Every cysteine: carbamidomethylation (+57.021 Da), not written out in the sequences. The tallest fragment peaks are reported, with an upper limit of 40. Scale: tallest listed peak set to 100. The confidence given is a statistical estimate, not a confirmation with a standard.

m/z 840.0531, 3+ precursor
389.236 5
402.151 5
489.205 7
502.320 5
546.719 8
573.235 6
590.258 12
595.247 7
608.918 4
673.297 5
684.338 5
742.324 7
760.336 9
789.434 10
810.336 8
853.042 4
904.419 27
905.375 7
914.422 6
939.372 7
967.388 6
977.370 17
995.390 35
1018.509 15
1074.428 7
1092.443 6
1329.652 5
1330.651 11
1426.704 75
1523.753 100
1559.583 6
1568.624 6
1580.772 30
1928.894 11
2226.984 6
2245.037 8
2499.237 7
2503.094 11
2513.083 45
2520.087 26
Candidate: CISQTTSCGPPPDVNDADTIELK
Conf.: very high, 99%
Modified residues: only the fixed ones | Chemical formula: C103H168N28O41S2 | Calculated mass: 2517.1363 Da | Precursor error: +0.5 ppm | Explained intensity: 62% | Order taken from the database: C1-I2, S3-T5, S7-C8, P12-V14, N15-D16, A17-T19, E21-K23
Ions assigned: 389.236 [y3], 502.320 [y4], 789.434 [y7], 1018.509 [y9], 1329.652 [y12], 1426.704 [y13], 1523.753 [y14], 1580.772 [y15], 914.422 [y17++], 1928.894 [y18], 2245.037 [y21], 590.258 [b5], 995.390 [b9], 1092.443 [b10], 573.235 [b5-NH3], 673.297 [b6-H2O], 977.370 [b9-H2O], 1074.428 [b10-H2O], 967.388 [a9]

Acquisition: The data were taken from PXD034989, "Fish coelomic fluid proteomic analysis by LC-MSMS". Digestion: trypsin. The instrument used was timsTOF Pro.